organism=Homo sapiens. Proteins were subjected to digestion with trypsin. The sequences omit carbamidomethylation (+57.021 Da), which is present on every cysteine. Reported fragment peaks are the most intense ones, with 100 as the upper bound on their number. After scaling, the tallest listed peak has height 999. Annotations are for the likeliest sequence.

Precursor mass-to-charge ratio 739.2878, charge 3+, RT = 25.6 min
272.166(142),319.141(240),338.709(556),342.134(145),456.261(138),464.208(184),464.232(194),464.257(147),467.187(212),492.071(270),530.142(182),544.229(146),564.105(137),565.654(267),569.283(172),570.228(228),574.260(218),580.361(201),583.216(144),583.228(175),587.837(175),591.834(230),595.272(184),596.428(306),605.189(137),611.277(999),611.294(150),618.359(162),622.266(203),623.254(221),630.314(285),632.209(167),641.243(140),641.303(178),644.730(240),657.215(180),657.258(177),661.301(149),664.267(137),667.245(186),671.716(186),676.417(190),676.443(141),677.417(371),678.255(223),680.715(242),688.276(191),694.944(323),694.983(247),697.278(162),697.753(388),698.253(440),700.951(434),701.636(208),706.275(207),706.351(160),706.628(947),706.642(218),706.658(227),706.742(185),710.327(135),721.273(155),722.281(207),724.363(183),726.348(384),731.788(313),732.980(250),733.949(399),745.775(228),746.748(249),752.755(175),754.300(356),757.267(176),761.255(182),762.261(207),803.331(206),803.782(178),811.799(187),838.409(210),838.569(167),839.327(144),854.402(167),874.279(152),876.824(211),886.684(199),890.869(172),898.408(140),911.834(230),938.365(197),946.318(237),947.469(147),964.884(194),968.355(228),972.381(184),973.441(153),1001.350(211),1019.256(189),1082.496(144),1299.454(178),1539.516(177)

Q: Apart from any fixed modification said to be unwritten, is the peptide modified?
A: Yep: phosphorylation on S9.

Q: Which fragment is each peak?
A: y4 (464.21), y5 +F (611.28), y6 +L (724.36), y7 +N (838.41), b4 (467.19), b7 +QDE (839.33), b8 +E (968.36), b10²⁺ +S(ph)Q (632.21), b12²⁺ +DN (746.75), b14²⁺ +LF (876.82), y6-H2O (706.35), y15-H3PO4²⁺ (890.87), b10-H3PO4²⁺ (583.23), b11-H2O²⁺ (680.72), b12-H3PO4²⁺ (697.75), b13-H3PO4²⁺ (754.30), b15-NH3²⁺ (911.83), b17-H3PO4²⁺ (972.38), prec-H3PO4³⁺ (706.63), b12-H3PO4²⁺ isotope (698.25)

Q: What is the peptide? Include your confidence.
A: AHEEQDEES(ph)QDNLFSSDR
Probability correct: 99%

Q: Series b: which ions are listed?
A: b4, b7, b8, b10, b12 and b14.

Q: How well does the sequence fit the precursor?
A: The mass error is +3.5 ppm, as the calculated m/z is 739.2852.

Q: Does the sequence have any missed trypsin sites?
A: The peptide contains none.

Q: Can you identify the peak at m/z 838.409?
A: At m/z 838.409 the ion is y7, which denotes the last 7 residues (NLFSSDR), charge 1+.